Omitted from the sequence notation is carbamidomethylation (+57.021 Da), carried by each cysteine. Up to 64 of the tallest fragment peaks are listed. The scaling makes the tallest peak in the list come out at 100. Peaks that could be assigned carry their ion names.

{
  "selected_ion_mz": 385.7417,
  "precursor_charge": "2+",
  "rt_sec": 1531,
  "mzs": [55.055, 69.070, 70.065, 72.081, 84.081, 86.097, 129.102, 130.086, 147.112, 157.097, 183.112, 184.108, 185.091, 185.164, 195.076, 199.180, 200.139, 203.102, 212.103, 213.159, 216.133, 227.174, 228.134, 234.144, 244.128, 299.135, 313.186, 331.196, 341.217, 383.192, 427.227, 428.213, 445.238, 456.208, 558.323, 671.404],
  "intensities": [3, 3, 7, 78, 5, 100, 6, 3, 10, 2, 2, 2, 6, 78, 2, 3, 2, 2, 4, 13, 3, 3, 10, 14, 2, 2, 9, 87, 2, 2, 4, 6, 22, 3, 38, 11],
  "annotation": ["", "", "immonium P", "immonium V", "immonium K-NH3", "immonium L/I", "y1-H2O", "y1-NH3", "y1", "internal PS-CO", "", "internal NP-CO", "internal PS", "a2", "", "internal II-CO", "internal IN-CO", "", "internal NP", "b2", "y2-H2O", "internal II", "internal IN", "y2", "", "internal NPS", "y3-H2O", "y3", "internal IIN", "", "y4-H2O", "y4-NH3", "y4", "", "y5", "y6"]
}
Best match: VIINPSK
Est. probability: 99%
Molecular formula: C35H63N9O10
Precursor mass error: -1.2 ppm
Bond coverage: 6 of 6
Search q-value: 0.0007

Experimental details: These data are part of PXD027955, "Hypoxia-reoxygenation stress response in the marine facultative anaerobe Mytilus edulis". The sample material stems from Mytilus edulis. The protease here was trypsin. Instrument: Q Exactive.